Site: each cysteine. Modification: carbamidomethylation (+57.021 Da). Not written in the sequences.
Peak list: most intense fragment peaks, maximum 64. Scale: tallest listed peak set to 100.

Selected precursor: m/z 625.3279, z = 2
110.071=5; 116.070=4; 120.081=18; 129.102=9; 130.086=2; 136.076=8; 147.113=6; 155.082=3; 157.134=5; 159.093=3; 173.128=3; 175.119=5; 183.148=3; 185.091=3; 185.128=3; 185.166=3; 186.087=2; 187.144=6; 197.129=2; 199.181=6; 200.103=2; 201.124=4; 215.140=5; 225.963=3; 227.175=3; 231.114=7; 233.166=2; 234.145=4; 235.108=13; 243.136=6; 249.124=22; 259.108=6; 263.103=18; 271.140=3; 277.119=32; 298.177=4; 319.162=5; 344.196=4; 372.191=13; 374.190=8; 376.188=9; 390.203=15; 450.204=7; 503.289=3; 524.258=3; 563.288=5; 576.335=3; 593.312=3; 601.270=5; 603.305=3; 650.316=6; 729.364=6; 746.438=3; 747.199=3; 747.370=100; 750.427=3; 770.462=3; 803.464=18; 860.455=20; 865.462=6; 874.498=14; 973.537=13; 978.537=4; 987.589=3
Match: EFLLPSIMGDK
Probability correct: 0.99
Alternatives: nothing close
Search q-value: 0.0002 | Measured neutral mass: 1248.641 Da | Residues whose order the peaks leave open: E1-F2, G9-D10
Interpreted peaks: 120.08 (F immonium), 129.10 (y1-H2O), 130.09 (y1-NH3), 147.11 (y1), 173.13 (int SI-CO), 185.09 (int PS), 199.18 (int LL-CO), 201.12 (int SI), 227.18 (int LL), 249.12 (a2), 259.11 (b2-H2O), 277.12 (b2), 298.18 (int LPS), 319.16 (y3), 372.19 (b3-H2O), 374.19 (y7^2), 390.20 (b3), 450.20 (y4), 503.29 (b4), 563.29 (y5), 601.27 (int PSIMGD), 650.32 (y6), 729.36 (y7-H2O), 747.37 (y7), 860.46 (y8), 973.54 (y9)

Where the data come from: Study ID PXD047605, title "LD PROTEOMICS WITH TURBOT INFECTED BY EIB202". Species of origin: Scophthalmus maximus. Conditions of this sample: material: liver lipid droplets; time: 48 hours post-injection; treatment: PBS injection (control). The protein sample was treated with trypsin for digestion. The instrument in this experiment was Q Exactive HF; ions were fragmented by HCD.